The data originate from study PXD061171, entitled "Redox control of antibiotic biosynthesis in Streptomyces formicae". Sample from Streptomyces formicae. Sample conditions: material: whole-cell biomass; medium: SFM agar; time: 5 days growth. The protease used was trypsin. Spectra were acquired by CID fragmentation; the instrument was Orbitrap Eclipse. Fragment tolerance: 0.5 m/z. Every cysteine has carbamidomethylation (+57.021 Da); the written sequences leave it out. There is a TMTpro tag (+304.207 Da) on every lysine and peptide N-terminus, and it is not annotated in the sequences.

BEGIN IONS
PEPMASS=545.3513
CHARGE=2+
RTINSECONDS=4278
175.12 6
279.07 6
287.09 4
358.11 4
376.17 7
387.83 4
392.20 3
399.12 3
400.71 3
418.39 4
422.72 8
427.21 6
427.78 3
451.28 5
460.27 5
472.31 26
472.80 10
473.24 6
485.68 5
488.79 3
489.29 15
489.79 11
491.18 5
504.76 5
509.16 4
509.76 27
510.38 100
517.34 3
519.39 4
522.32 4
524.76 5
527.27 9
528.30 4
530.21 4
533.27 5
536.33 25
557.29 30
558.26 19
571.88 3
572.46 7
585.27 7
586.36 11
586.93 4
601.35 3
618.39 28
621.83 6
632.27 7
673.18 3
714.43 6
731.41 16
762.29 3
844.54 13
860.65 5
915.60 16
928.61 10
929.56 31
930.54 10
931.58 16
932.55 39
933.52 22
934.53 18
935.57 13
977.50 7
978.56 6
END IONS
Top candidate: AIELLAR, 0.65; AIEILAR, 0.30
The sequence fits with Ile and with Leu.
Measured neutral mass: 1088.688 Da
Peak annotations (first sequence): 175.12: y1, 472.31: y4, 601.35: y5, 714.43: y6, 376.17: b1, 489.29: b2, 618.39: b3, 731.41: b4, 844.54: b5, 915.60: b6, 536.33: precursor-H2O^2